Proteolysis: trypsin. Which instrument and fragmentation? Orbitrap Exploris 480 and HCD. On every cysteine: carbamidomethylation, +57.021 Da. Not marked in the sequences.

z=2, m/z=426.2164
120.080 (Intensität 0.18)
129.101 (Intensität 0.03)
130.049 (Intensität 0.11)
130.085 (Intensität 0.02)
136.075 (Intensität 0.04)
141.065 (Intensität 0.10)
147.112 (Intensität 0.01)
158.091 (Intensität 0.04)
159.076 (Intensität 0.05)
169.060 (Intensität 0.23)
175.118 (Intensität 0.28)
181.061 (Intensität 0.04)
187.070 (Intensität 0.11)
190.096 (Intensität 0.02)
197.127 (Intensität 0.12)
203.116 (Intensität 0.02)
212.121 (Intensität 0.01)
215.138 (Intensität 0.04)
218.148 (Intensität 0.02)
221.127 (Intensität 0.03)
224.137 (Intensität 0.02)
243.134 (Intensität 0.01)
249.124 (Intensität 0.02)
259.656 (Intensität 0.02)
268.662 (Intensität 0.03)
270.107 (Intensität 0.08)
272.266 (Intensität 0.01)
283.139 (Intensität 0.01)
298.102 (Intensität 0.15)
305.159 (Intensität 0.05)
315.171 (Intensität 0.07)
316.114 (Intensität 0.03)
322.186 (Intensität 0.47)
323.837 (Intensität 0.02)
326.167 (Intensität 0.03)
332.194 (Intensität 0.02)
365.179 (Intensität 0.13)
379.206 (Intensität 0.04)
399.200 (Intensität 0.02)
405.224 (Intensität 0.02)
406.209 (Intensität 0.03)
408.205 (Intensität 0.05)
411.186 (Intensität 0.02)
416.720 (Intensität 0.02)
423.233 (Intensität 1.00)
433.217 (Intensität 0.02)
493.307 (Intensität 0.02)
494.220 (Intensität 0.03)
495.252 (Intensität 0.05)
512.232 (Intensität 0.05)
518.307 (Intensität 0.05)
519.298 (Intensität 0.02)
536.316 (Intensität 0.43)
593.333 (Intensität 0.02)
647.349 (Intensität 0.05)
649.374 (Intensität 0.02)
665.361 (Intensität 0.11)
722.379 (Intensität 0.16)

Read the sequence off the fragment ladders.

Precursor neutral mass is 850.418 Da (m/z 426.2164, charge state 2+).

y-ion series, C-terminus onward, starting at 19.018 (water plus a proton):
y1 175.118: +156.100 = R
y2 322.186: +147.068 = F
y3 423.233: +101.047 = T
y4 536.316: +113.083 = L/I
y5 665.361: +129.045 = E
y6 722.379: +57.018 = G
Between the last y ion and the whole peptide (MH+): 129.05 = E

b series, read from the N-terminus, starting from a proton (1.007):
b? 187.070: +186.063 = maybe W, or A + D, or E + G; order not shown
b? 316.114: +129.044 = E

The matching peptide is EGELTFR; 850.418 Da is its calculated mass. Caveat: nothing in these steps tells L from I.

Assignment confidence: 0.99
Matched peaks: 120.080: imm(F); 158.091: y1-NH3; 159.076: a2; 169.060: b2-H2O; 175.118: y1; 187.070: b2; 197.127: internal LT-H2O; 215.138: internal LT; 221.127: internal TF-CO; 243.134: internal EL; 249.124: internal TF; 259.656: y4-H2O++; 268.662: y4++; 298.102: b3-H2O; 305.159: y2-NH3; 316.114: b3; 322.186: y2; 405.224: y3-H2O; 406.209: y3-NH3; 411.186: b4-H2O; 423.233: y3; 512.232: b5-H2O; 518.307: y4-H2O; 536.316: y4; 647.349: y5-H2O; 665.361: y5; 722.379: y6